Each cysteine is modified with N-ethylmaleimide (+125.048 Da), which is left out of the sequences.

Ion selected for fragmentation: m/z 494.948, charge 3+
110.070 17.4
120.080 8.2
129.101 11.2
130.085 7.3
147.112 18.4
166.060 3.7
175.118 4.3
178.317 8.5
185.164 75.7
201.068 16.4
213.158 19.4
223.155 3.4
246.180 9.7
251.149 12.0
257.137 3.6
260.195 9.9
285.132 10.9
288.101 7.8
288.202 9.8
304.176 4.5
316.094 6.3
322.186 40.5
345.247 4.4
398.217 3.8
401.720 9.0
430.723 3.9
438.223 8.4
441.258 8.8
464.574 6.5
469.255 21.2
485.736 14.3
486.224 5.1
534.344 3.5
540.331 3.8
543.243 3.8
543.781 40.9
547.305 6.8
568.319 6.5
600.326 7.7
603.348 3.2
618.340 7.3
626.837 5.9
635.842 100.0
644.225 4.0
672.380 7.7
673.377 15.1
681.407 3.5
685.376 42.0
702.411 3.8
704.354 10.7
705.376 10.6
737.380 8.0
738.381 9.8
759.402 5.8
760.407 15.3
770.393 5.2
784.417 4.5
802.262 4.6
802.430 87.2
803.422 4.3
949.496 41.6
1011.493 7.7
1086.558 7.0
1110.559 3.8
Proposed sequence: LVALHFPSAGTEIK
P(correct): 99%
Competing matches: -
PTMs: none | Matched intensity: 73% | Order taken from the database: G10-E12
Fragment annotation: y12 2+ = 635.842; y8 = 802.430; a2 = 185.164; y13 2+ = 685.376; y9 = 949.496; y10 2+ = 543.781; int(ALH) = 322.186; int(ALHF) = 469.255; b2 = 213.158; y1 = 147.112; imm. H = 110.070; int(LH) = 251.149; y1-H2O = 129.101; int(HF) = 285.132; y7 = 705.376; y2 = 260.195; y8 2+ = 401.720; imm. F = 120.080; y11 2+ = 600.326; y1-NH3 = 130.085; y6 = 618.340; y10 = 1086.558; y5 = 547.305; y12-H2O 2+ = 626.837; y8-H2O = 784.417; int(PSAGTE) = 543.243; int(LHF) = 398.217; int(HF-CO) = 257.137; b5 = 534.344; b6 = 681.407; int(LH-CO) = 223.155

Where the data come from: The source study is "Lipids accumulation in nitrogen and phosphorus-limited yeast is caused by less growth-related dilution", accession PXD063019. Organisms in this study: Yarrowia lipolytica and Rhodotorula toruloides. Conditions of this sample: strain: IFO0880; material: cells; method: label-free data-dependent acquisition, Orbitrap Fusion Lumos. The digest was prepared with trypsin. For these spectra the fragmentation method was HCD.